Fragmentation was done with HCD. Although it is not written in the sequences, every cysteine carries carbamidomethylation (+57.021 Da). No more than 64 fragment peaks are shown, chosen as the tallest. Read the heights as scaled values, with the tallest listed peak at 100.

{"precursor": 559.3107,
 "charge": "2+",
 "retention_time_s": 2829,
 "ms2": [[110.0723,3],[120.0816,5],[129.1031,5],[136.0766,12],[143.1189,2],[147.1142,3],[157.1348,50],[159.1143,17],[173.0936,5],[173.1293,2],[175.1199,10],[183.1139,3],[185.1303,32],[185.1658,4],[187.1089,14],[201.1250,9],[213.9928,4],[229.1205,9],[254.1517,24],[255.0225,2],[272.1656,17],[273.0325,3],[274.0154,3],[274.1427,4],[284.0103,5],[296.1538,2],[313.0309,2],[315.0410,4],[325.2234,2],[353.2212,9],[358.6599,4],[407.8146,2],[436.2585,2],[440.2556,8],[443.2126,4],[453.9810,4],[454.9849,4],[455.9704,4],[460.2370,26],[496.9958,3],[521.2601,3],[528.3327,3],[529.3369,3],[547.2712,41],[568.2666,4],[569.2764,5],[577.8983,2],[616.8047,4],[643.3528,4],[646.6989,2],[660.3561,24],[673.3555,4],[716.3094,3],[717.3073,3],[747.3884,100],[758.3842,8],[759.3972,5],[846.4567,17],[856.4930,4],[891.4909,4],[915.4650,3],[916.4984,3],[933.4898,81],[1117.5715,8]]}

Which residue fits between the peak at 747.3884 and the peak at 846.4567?
It works out to 99.0683, which fits valine (V) (residue mass 99.0684).

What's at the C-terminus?
R, that is, arginine.

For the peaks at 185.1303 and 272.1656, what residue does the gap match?
Difference 87.0353, in line with serine (S) (residue mass 87.0320).

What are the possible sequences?
AISVSLSPMGR - near certain

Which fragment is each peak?
747.3884: y(7)
933.4898: y(9)
157.1348: a(2)
547.2712: y(5)
185.1303: b(2)
460.2370: y(4)
254.1517: b(3)-H2O
660.3561: y(6)
846.4567: y(8)
159.1143: int SV-CO
272.1656: b(3)
187.1089: int SV
175.1199: y(1)
201.1250: int IS
353.2212: b(4)-H2O
440.2556: b(5)-H2O
443.2126: y(4)-NH3
274.1427: int SVS
183.1139: int IS-H2O
173.1293: int IS-CO

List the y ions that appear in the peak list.
y1, y4, y5, y6, y7, y8 and y9.